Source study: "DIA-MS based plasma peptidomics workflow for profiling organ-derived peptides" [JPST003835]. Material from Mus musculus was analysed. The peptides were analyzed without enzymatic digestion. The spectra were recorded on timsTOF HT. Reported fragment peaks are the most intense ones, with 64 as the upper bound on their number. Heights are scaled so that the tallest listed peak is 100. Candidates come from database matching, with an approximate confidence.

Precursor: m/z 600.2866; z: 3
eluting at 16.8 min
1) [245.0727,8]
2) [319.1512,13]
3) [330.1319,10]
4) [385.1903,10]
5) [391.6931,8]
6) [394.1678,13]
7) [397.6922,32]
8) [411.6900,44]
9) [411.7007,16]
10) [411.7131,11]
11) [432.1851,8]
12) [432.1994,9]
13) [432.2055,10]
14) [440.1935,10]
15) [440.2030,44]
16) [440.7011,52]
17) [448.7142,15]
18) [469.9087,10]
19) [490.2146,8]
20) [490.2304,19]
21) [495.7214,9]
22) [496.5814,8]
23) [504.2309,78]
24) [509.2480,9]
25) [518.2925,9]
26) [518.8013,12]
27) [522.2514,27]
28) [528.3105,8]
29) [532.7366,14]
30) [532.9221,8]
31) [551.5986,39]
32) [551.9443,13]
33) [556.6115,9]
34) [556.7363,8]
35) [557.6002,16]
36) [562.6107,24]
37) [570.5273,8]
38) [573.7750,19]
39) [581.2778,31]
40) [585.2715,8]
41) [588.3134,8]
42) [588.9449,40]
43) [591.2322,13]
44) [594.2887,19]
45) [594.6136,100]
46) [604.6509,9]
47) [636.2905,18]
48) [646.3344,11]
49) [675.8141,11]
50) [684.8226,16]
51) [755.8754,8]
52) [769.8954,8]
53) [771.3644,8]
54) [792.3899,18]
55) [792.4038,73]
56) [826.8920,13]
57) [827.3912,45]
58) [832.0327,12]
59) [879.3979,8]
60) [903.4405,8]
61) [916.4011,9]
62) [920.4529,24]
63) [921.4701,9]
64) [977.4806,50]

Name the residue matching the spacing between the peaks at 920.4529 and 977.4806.
The distance between the peaks is 57.0277, which fits the residue mass of glycine (G), 57.0215.

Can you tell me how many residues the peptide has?
Residues: 17.

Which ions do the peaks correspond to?
prec-NH3+++ 594.6136, b10++ 504.2309, y7 792.4038, y9 977.4806, b9++ 440.2030, b8++ 411.6900, y16+++ 581.2778, b6 522.2514, y8 920.4529, y10-NH3++ 573.7750, prec-H2O+++ 594.2887, b7 636.2905, b11++ 532.7366, b16++ 826.8920, b13-NH3++ 675.8141, b5 385.1903, y4 432.2055, b10-NH3++ 495.7214, y8-NH3 903.4405, y2-NH3 245.0727, y5 588.3134, b9 879.3979

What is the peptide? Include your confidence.
GGGGRHNWGQGFRLGDQ (confidence 0.99)